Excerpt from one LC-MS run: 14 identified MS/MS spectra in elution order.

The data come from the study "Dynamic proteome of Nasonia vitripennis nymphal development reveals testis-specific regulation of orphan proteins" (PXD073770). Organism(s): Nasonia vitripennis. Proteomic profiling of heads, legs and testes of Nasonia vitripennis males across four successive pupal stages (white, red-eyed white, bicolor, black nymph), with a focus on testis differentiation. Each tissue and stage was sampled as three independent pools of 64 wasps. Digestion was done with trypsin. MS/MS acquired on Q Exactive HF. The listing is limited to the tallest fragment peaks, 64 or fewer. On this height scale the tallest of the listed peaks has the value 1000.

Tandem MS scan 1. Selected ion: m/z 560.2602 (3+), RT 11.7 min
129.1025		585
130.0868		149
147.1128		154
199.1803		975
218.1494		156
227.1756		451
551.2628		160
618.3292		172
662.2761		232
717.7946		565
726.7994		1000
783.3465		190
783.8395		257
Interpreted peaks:
147.1128 → y1
218.1494 → y2
662.2761 → y11^2
726.7994 → y12^2
783.3465 → y13^2
227.1756 → b2
129.1025 → y1-H2O
130.0868 → y1-NH3
717.7946 → y12-H2O^2
199.1803 → a2
Candidate: LLEDSNHQEHEEAK
Confidence: 0.90
Neutral mass: 1677.759 Da

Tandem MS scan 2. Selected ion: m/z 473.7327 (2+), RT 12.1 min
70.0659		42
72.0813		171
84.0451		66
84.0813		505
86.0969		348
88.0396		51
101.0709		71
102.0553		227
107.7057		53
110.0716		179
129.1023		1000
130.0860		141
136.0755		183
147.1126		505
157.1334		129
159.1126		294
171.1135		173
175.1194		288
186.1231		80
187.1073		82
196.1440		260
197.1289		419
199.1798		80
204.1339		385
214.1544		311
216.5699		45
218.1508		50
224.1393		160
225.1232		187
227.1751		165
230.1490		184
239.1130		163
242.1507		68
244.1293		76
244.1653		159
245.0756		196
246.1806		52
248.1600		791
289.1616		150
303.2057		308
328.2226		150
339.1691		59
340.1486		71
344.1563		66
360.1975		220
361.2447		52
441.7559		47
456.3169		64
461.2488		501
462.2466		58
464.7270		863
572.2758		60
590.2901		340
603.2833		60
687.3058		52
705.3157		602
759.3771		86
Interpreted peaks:
175.1194 → y1
289.1616 → y2
360.1975 → y3
461.2488 → y4
590.2901 → y5
705.3157 → y6
242.1507 → b2
572.2758 → y5-H2O
687.3058 → y6-H2O
344.1563 → y6-H2O^2
224.1393 → b2-H2O
225.1232 → b2-NH3
339.1691 → b3-H2O
340.1486 → b3-NH3
101.0709 → a1
214.1544 → a2
464.7270 → p-H2O^2
84.0451 → immonium E-H2O
86.0969 → immonium L/I
88.0396 → immonium D
102.0553 → immonium E
Candidate: QLDETANR
Confidence: 0.99
Neutral mass: 945.451 Da

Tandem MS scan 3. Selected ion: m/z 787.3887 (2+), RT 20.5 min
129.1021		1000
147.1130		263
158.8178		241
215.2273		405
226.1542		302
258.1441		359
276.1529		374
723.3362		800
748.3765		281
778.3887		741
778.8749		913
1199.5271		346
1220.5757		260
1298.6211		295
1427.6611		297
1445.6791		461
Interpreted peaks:
147.1130 → y1
276.1529 → y2
748.3765 → y7
1445.6791 → y13
723.3362 → y13^2
226.1542 → b2
1298.6211 → b12
1427.6611 → b13
129.1021 → y1-H2O
258.1441 → y2-H2O
778.3887 → p-H2O^2
778.8749 → p-NH3^2
Candidate: KPEEDNISTNAVEK
Confidence: 0.90
Neutral mass: 1572.763 Da

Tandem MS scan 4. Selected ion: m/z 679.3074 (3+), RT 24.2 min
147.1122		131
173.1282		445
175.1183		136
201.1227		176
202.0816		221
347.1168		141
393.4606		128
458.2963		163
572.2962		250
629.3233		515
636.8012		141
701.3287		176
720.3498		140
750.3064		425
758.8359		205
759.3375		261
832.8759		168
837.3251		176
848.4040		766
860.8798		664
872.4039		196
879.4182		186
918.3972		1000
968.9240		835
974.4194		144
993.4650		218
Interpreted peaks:
175.1183 → y1
636.8012 → y10^2
701.3287 → y11^2
758.8359 → y12^2
860.8798 → y14^2
918.3972 → y15^2
968.9240 → y16^2
201.1227 → b2
173.1282 → a2
759.3375 → y12^2 13C
Candidate: VTDGFDEEAERNQQNQR
Confidence: 0.90
Neutral mass: 2034.900 Da

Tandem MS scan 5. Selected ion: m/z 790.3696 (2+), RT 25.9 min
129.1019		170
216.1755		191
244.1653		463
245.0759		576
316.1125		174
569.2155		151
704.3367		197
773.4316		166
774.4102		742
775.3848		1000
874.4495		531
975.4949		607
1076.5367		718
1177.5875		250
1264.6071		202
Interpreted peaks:
244.1653 → y2
704.3367 → y6
775.3848 → y7
874.4495 → y8
975.4949 → y9
1076.5367 → y10
1177.5875 → y11
1264.6071 → y12
245.0759 → b2
316.1125 → b3
129.1019 → y1-H2O
Candidate: EDASTTTVATTEEPK
Confidence: 0.99
Neutral mass: 1578.725 Da

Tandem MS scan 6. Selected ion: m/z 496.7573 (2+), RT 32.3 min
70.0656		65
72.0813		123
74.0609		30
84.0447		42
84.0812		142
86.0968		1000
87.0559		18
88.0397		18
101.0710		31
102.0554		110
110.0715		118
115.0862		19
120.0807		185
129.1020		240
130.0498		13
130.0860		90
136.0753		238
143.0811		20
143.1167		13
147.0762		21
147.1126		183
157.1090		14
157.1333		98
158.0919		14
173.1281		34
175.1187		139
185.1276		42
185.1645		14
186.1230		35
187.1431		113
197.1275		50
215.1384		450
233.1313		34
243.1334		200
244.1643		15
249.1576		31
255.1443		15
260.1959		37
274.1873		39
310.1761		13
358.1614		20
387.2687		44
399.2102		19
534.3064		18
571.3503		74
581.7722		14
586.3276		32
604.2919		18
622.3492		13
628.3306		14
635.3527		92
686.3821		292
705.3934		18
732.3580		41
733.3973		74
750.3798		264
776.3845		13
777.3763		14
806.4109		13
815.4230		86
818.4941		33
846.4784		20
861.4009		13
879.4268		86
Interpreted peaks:
175.1187 → y1
274.1873 → y2
387.2687 → y3
534.3064 → y4
635.3527 → y5
750.3798 → y6
879.4268 → y7
243.1334 → b2
358.1614 → b3
157.1090 → y1-H2O
158.0919 → y1-NH3
686.3821 → y6-CH4SO
815.4230 → y7-CH4SO
215.1384 → a2
72.0813 → immonium V
74.0609 → immonium T
84.0447 → immonium E-H2O
86.0968 → immonium L/I
88.0397 → immonium D
102.0554 → immonium E
Candidate: LEDTM[Oxidation]LVR
Confidence: 0.99
Neutral mass: 991.500 Da

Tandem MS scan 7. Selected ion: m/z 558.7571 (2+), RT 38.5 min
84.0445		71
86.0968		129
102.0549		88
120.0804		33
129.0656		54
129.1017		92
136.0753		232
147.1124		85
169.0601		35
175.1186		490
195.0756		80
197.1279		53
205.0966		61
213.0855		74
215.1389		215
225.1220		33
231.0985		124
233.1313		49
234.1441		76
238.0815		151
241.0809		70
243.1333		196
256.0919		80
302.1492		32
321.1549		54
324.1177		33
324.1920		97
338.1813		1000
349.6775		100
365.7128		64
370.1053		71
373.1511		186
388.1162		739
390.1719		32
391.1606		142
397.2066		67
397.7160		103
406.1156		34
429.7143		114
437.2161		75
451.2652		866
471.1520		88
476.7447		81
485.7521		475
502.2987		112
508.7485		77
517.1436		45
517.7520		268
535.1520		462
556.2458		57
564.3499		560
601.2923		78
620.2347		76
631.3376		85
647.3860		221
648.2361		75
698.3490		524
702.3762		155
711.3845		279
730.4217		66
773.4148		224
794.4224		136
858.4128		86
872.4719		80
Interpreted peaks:
175.1186 → y1
338.1813 → y2
451.2652 → y3
564.3499 → y4
711.3845 → y5
858.4128 → y6
429.7143 → y6^2
321.1549 → y2-NH3
647.3860 → y5-CH4SO
794.4224 → y6-CH4SO
397.7160 → y6-CH4SO^2
241.0809 → b2-H2O
388.1162 → b3-H2O
535.1520 → b4-H2O
648.2361 → b5-H2O
102.0549 → a1
231.0985 → a2
84.0445 → immonium E-H2O
86.0968 → immonium L/I
136.0753 → immonium Y
Candidate: EEM[Oxidation]M[Oxidation]LLYR
Confidence: 0.99
Neutral mass: 1115.500 Da

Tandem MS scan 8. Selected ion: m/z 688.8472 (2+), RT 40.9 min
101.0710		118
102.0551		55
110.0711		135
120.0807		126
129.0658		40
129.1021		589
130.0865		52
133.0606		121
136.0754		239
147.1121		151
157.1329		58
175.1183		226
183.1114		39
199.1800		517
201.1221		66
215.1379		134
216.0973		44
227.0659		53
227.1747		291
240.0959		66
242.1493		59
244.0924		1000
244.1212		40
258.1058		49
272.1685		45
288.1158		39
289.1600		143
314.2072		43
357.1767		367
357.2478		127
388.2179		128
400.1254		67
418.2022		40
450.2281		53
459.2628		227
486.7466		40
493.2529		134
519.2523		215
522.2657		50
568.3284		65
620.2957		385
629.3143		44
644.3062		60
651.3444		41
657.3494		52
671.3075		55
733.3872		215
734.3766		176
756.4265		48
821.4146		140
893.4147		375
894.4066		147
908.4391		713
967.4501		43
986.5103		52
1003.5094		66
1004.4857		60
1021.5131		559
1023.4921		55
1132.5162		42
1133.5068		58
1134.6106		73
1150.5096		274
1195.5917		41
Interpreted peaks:
175.1183 → y1
289.1600 → y2
418.2022 → y3
519.2523 → y4
620.2957 → y5
733.3872 → y6
893.4147 → y7
1150.5096 → y9
227.1747 → b2
644.3062 → b5
1132.5162 → y9-H2O
199.1800 → a2
101.0710 → immonium Q
102.0551 → immonium E
Candidate: LLEQC[Carbamidomethyl]LTTENR
Confidence: 0.99
Neutral mass: 1375.680 Da

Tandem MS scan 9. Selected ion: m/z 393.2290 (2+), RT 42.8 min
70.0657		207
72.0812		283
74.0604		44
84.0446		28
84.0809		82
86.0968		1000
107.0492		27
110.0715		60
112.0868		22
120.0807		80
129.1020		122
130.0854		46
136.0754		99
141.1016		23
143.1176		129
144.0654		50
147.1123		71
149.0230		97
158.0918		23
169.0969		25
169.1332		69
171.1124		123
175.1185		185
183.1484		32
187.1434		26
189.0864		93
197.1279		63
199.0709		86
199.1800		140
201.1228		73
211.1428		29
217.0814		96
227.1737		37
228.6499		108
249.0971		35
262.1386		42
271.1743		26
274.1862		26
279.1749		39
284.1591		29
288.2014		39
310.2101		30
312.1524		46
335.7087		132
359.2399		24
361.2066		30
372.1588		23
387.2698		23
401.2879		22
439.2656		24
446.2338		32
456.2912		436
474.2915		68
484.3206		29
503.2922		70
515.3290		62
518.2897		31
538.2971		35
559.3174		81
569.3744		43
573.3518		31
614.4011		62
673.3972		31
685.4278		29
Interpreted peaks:
175.1185 → y1
288.2014 → y2
359.2399 → y3
456.2912 → y4
228.6499 → y4^2
569.3744 → y5
217.0814 → b2
158.0918 → y1-NH3
271.1743 → y2-NH3
439.2656 → y4-NH3
199.0709 → b2-H2O
312.1524 → b3-H2O
189.0864 → a2
141.1016 → internal PA-CO
169.0969 → internal PA
183.1484 → internal LP-CO
211.1428 → internal LP
70.0657 → immonium P
74.0604 → immonium T
86.0968 → immonium L/I
112.0868 → immonium R-NH3
Candidate: DTLPALR
Confidence: 0.99
Neutral mass: 784.443 Da

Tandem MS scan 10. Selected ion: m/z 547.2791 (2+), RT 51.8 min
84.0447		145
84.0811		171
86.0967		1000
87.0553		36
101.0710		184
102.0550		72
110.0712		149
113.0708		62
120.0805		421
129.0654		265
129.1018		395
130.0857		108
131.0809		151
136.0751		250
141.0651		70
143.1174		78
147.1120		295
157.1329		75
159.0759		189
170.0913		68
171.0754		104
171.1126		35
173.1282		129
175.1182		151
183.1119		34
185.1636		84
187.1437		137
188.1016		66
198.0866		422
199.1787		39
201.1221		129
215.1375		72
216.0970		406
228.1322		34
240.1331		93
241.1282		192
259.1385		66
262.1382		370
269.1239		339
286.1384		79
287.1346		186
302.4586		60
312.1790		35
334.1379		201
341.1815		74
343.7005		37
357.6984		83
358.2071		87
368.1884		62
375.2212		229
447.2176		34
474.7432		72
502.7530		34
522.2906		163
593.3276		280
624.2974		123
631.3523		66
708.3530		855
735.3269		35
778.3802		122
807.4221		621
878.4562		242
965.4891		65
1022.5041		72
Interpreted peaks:
147.1120 → y1
262.1382 → y2
375.2212 → y3
522.2906 → y4
593.3276 → y5
708.3530 → y6
807.4221 → y7
878.4562 → y8
965.4891 → y9
1022.5041 → y10
129.0654 → b2
216.0970 → b3
287.1346 → b4
129.1018 → y1-H2O
130.0857 → y1-NH3
502.7530 → y10-H2O^2
198.0866 → b3-H2O
269.1239 → b4-H2O
368.1884 → b5-H2O
101.0710 → a2
188.1016 → a3
259.1385 → a4
131.0809 → internal SA-CO
141.0651 → internal SA-H2O
143.1174 → internal AV-CO
159.0759 → internal SA
171.1126 → internal AV
286.1384 → internal AVD
334.1379 → internal DAF
84.0811 → immonium K-NH3
86.0967 → immonium L/I
120.0805 → immonium F
Candidate: AGSAVDAFIDK
Confidence: 0.99
Neutral mass: 1092.544 Da

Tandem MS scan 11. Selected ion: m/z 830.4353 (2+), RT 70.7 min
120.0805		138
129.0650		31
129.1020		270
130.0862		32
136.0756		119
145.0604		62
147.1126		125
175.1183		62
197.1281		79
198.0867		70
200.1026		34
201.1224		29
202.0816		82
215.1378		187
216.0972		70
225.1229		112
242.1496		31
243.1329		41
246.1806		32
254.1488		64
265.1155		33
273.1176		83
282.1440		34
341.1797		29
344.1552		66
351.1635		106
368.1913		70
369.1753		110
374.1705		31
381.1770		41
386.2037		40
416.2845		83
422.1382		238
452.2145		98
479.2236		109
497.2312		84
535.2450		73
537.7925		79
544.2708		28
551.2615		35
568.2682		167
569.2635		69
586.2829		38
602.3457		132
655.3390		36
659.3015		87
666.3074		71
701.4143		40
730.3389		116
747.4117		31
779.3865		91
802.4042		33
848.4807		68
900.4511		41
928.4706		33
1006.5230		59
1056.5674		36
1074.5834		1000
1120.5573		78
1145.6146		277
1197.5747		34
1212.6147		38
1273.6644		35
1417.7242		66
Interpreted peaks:
147.1126 → y1
246.1806 → y2
416.2845 → y4
602.3457 → y6
701.4143 → y7
848.4807 → y8
1074.5834 → y10
537.7925 → y10^2
1145.6146 → y11
1273.6644 → y12
1417.7242 → y14
243.1329 → b2
586.2829 → b6
129.1020 → y1-H2O
130.0862 → y1-NH3
1056.5674 → y10-H2O
225.1229 → b2-H2O
282.1440 → b3-H2O
369.1753 → b4-H2O
497.2312 → b5-H2O
568.2682 → b6-H2O
569.2635 → b6-NH3
666.3074 → b7-NH3
215.1378 → a2
145.0604 → internal GS
198.0867 → internal SQ-H2O
200.1026 → internal QA
216.0972 → internal SQ
273.1176 → internal GSQ
344.1552 → internal GSQA
374.1705 → internal PEF
386.2037 → internal LGSQ
544.2708 → internal PEFVA
659.3015 → internal PEFVAD
120.0805 → immonium F
Candidate: ELGSQAPEFVADAVVK
Confidence: 0.99
Neutral mass: 1658.856 Da
Probably co-isolated: EYM[Oxidation]VNNLIDVASM[Oxidation]K [z=2] - y3 381.1770, y4 452.2145, y9 1006.5230, y10 1120.5573

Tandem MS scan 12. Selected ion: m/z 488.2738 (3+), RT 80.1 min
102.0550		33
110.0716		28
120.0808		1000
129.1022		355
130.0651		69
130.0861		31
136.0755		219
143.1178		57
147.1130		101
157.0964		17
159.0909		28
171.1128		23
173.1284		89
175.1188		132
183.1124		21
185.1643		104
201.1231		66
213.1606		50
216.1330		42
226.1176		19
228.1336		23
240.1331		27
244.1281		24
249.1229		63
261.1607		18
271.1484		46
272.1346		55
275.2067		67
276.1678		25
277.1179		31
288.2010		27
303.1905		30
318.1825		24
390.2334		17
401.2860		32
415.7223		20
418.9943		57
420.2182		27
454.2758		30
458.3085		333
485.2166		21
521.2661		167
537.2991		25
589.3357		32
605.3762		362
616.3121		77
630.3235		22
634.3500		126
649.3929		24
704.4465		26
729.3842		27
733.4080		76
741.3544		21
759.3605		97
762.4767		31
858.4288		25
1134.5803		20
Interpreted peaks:
175.1188 → y1
288.2010 → y2
401.2860 → y3
458.3085 → y4
605.3762 → y5
303.1905 → y5^2
704.4465 → y6
1134.5803 → y9
201.1231 → b2
630.3235 → b5
759.3605 → b6
858.4288 → b7
183.1124 → b2-H2O
741.3544 → b6-H2O
173.1284 → a2
143.1178 → internal GI-CO
171.1128 → internal GI
216.1330 → internal SK
318.1825 → internal FGI
102.0550 → immonium E
120.0808 → immonium F
159.0909 → immonium W
Candidate: LSKWDEVFGILR
Confidence: 0.99
Neutral mass: 1461.800 Da
Probably co-isolated: C[Carbamidomethyl]LASAIIVITTSGR [z=3] - y4 420.2182, y5 521.2661, b6 616.3121, y6 634.3500

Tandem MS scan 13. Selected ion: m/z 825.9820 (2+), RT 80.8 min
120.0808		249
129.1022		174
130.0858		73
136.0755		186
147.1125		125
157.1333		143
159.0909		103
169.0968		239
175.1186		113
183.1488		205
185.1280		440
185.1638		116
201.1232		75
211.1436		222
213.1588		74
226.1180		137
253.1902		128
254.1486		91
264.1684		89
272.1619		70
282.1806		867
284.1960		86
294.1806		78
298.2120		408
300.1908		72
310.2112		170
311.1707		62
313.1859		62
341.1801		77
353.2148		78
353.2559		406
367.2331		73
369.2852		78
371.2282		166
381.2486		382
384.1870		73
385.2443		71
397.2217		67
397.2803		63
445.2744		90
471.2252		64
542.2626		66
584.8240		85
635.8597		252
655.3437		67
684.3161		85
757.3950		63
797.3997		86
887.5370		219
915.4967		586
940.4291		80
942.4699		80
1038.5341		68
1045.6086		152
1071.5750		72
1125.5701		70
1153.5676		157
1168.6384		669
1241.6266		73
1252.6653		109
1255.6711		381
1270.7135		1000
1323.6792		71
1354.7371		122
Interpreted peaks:
147.1125 → y1
294.1806 → y2
887.5370 → y8
1045.6086 → y10
1270.7135 → y12
635.8597 → y12^2
169.0968 → b2
282.1806 → b3
381.2486 → b4
129.1022 → y1-H2O
130.0858 → y1-NH3
264.1684 → b3-H2O
353.2559 → a4
310.2112 → internal PLV
313.1859 → internal VVN
384.1870 → internal PQGT
120.0808 → immonium F
Candidate: APLVPQGTPVVNALFK
Confidence: 0.90
Neutral mass: 1649.949 Da
Probably co-isolated: ISQAVDAGIIFSTDSK [z=2] - b2 201.1232, y6 684.3161, y7 797.3997, y11 1153.5676, y13 1323.6792

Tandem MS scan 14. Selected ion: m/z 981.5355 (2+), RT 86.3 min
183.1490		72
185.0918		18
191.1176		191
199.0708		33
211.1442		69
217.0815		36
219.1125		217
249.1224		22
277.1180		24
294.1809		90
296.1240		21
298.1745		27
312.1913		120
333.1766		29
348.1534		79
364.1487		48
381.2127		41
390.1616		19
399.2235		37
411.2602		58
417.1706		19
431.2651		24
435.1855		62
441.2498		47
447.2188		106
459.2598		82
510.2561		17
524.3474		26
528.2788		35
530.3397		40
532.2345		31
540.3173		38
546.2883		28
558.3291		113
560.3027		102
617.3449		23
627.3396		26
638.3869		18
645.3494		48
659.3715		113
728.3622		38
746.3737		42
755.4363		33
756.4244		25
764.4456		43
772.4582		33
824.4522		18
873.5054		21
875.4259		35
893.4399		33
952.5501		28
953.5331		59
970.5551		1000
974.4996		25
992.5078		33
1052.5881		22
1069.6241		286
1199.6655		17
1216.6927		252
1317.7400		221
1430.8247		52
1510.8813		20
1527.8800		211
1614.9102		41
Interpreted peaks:
333.1766 → y3
447.2188 → y4
560.3027 → y5
659.3715 → y6
772.4582 → y7
873.5054 → y8
970.5551 → y9
1069.6241 → y10
1216.6927 → y11
1317.7400 → y12
1430.8247 → y13
1527.8800 → y14
764.4456 → y14^2
1614.9102 → y15
219.1125 → b2
348.1534 → b3
435.1855 → b4
532.2345 → b5
746.3737 → b7
893.4399 → b8
992.5078 → b9
755.4363 → y7-NH3
952.5501 → y9-H2O
953.5331 → y9-NH3
1052.5881 → y10-NH3
1199.6655 → y11-NH3
728.3622 → b7-H2O
875.4259 → b8-H2O
974.4996 → b9-H2O
191.1176 → a2
183.1490 → internal PL-CO
185.0918 → internal SP
199.0708 → internal ES-H2O
211.1442 → internal PL
217.0815 → internal ES
249.1224 → internal TF
277.1180 → internal FE
294.1809 → internal PLT-H2O
298.1745 → internal SPL
312.1913 → internal PLT
364.1487 → internal FES
399.2235 → internal SPLT
411.2602 → internal VPTI
459.2598 → internal PLTF
524.3474 → internal PTIVI
558.3291 → internal PLTFV
638.3869 → internal PTIVIN
Candidate: AFESPLTFVPTIVINGEK
Confidence: 0.99
Neutral mass: 1961.056 Da